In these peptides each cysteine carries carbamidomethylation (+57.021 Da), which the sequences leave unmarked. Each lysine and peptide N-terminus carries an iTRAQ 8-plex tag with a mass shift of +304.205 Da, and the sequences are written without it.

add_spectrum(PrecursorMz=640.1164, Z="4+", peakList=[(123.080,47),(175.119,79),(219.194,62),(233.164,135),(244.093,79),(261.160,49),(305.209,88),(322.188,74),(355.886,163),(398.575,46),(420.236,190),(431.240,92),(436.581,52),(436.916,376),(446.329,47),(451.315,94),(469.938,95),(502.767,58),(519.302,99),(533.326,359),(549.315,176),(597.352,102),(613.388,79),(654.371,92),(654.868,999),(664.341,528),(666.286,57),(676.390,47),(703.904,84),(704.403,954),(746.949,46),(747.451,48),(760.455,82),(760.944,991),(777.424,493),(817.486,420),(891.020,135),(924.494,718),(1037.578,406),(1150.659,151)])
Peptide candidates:
* DVNKQDVLLFIDNIFR [secure]
Elemental formula: C103[13C]14H189N29[15N]2O32
Theoretical neutral mass: 2556.4525 Da
Explained intensity: 82%
Organism: Phaeodactylum tricornutum
Measured neutral mass: 2556.436 Da
Order not shown by the fragments: N3-K4, N13-I14
Fragment ions: 175.12 -> y1, 233.16 -> int(LF-28), 244.09 -> int(QD), 261.16 -> int(LF), 305.21 -> whole tag, 322.19 -> y2, 420.24 -> b1, 519.30 -> b2, 533.33 -> b4^2+, 549.32 -> y4, 597.35 -> b5^2+, 654.87 -> b6^2+, 664.34 -> y5, 676.39 -> int(KQD), 704.40 -> b7^2+, 760.94 -> b8^2+, 777.42 -> y6, 817.49 -> b9^2+, 891.02 -> b10^2+, 924.49 -> y7, 1037.58 -> y8, 1150.66 -> y9

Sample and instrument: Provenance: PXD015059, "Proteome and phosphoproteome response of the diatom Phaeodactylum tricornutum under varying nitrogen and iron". Organism: Phaeodactylum tricornutum. Conditions of this sample: material: cells. Proteolysis was carried out with trypsin. The data come from LTQ Orbitrap Velos.